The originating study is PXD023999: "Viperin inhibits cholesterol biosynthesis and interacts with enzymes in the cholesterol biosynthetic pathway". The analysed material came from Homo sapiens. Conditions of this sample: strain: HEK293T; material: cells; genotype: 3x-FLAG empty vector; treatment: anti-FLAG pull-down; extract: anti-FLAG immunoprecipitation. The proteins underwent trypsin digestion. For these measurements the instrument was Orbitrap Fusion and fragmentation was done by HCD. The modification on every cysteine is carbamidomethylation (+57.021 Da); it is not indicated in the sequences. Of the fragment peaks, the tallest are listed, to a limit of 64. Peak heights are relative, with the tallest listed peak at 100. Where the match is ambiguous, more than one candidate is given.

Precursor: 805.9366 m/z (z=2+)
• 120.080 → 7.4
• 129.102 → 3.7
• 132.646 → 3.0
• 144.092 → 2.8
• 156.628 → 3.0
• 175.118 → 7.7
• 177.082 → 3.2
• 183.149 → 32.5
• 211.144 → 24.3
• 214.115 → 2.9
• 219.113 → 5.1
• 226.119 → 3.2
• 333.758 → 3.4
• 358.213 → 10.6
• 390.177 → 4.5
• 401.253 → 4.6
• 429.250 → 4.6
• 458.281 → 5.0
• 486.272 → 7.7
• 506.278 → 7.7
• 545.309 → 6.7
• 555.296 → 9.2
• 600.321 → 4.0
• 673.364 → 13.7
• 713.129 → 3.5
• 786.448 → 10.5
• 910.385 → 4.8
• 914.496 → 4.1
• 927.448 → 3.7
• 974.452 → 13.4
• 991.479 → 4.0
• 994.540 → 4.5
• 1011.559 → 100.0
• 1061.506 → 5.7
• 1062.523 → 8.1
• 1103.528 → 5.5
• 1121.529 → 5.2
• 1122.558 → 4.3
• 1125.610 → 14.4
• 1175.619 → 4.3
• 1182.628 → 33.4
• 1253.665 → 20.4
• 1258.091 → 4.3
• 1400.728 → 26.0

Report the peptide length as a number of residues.
Number of residues: 14.

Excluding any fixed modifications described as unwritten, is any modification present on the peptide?
Modifications to report: none.

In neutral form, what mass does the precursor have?
Subtract 1.00728 from the m/z and multiply the result by 2: 1609.859 Da.

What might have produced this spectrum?
PLFAGNPQLQEQLR (confidence 99%)

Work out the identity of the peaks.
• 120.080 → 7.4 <F immonium>
• 129.102 → 3.7 <?>
• 132.646 → 3.0 <?>
• 144.092 → 2.8 <?>
• 156.628 → 3.0 <?>
• 175.118 → 7.7 <y1>
• 177.082 → 3.2 <?>
• 183.149 → 32.5 <a2>
• 211.144 → 24.3 <b2>
• 214.115 → 2.9 <?>
• 219.113 → 5.1 <int(FA)>
• 226.119 → 3.2 <int(PQ)>
• 333.758 → 3.4 <?>
• 358.213 → 10.6 <b3>
• 390.177 → 4.5 <int(FAGN)>
• 401.253 → 4.6 <a4>
• 429.250 → 4.6 <b4>
• 458.281 → 5.0 <a5>
• 486.272 → 7.7 <b5>
• 506.278 → 7.7 <y8++>
• 545.309 → 6.7 <y4>
• 555.296 → 9.2 <?>
• 600.321 → 4.0 <b6>
• 673.364 → 13.7 <y5>
• 713.129 → 3.5 <?>
• 786.448 → 10.5 <y6>
• 910.385 → 4.8 <?>
• 914.496 → 4.1 <y7>
• 927.448 → 3.7 <?>
• 974.452 → 13.4 <?>
• 991.479 → 4.0 <?>
• 994.540 → 4.5 <y8-NH3>
• 1011.559 → 100.0 <y8>
• 1061.506 → 5.7 <?>
• 1062.523 → 8.1 <?>
• 1103.528 → 5.5 <?>
• 1121.529 → 5.2 <?>
• 1122.558 → 4.3 <?>
• 1125.610 → 14.4 <y9>
• 1175.619 → 4.3 <?>
• 1182.628 → 33.4 <y10>
• 1253.665 → 20.4 <y11>
• 1258.091 → 4.3 <?>
• 1400.728 → 26.0 <y12>